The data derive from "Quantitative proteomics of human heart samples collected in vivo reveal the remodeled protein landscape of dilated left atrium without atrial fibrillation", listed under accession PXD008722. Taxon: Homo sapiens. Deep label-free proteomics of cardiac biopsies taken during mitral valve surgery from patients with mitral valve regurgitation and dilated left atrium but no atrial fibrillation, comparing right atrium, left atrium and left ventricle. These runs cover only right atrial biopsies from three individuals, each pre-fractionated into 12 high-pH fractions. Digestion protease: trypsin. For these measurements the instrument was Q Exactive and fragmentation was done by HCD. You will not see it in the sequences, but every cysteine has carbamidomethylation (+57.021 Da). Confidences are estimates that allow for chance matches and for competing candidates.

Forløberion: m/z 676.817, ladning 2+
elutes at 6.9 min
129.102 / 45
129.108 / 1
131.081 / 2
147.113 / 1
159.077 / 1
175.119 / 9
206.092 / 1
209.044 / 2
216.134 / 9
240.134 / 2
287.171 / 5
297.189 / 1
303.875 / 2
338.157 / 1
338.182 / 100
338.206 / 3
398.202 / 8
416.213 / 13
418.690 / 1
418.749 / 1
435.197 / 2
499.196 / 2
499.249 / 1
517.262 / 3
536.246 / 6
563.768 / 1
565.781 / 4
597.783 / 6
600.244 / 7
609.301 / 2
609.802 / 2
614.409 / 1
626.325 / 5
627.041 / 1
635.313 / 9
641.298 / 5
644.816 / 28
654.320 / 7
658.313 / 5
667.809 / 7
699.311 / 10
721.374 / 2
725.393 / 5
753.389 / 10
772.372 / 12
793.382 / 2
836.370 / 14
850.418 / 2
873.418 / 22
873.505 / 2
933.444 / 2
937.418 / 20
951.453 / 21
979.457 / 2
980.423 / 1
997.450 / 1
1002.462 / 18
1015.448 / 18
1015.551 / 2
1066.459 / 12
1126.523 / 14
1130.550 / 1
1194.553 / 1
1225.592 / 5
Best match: ASKETHVM(ox)DYR
Confidence: almost certain
Mods: oxidation on M8
Molecular formula: C56H89N17O20S
Monoisotopic mass: 1351.6190 Da
Intensity explained: 79%
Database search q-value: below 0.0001
Observed mass: 1351.619 Da
Fragment matches:
| m/z | ion |
|---|---|
| 131.081 | a2 |
| 159.077 | b2 |
| 175.119 | y1 |
| 216.134 | internal SK |
| 287.171 | b3 |
| 338.182 | y2 |
| 398.202 | b4-H2O |
| 416.213 | b4 |
| 418.690 | y6++ |
| 435.197 | y3-H2O |
| 499.196 | internal HVM(ox)D |
| 499.249 | b5-H2O |
| 517.262 | b5 |
| 536.246 | y4-CH4SO |
| 565.781 | y9-CH4SO++ |
| 597.783 | y9++ |
| 600.244 | y4 |
| 609.301 | y10-CH4SO++ |
| 609.802 | y10-CH4SO++ iso1 |
| 626.325 | a6 |
| 635.313 | y5-CH4SO |
| 641.298 | y10++ |
| 644.816 | prec-CH4SO++ |
| 654.320 | b6 |
| 667.809 | prec-H2O++ |
| 699.311 | y5 |
| 725.393 | a7 |
| 753.389 | b7 |
| 772.372 | y6-CH4SO |
| 836.370 | y6 |
| 873.418 | y7-CH4SO |
| 937.418 | y7 |
| 951.453 | b9-CH4SO |
| 1002.462 | y8-CH4SO |
| 1015.448 | b9 |
| 1066.459 | y8 |
| 1194.553 | y9 |